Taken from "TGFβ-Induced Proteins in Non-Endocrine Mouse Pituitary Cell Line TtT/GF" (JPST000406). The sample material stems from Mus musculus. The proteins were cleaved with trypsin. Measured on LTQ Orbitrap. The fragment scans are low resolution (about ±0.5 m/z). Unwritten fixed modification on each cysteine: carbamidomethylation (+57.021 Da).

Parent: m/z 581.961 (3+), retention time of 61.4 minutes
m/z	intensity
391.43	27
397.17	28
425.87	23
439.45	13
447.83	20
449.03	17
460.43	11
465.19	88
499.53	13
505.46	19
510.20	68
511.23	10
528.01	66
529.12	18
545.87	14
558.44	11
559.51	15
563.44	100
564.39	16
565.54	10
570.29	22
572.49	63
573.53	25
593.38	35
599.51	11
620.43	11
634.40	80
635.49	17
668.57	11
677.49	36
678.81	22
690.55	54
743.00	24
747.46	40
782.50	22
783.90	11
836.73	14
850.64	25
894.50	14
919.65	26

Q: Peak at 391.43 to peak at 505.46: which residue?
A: Subtraction gives 114.03, which matches the residue mass of asparagine (N) (114.04).

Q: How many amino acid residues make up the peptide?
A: 15 residues.

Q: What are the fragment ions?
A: y3 +PLR(+6.02) = 391.43, y4 +N = 505.46, y7 +CGQ = 850.64, y7++ = 425.87, y8++ +F = 499.53, b5 = 593.38, b7 +PG = 747.46, b8 +F = 894.50, b8++ = 447.83, b11++ +CGQ = 620.43, b12++ +N = 677.49, b14++ +PL = 782.50, b12-H2O++ = 668.57, y9++ or b9++ = 528.01, y6 or b6 = 690.55

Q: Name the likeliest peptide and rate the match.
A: DHINLPGFCGQNPLR(+6.02)
Confidence: 99%
Could also be: none

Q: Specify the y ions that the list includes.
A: y3, y4, y7 and y8.

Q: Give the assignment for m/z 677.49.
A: You are looking at b12++ at m/z 677.49, which corresponds to the first 12 residues (DHINLPGFCGQN), charge 2+.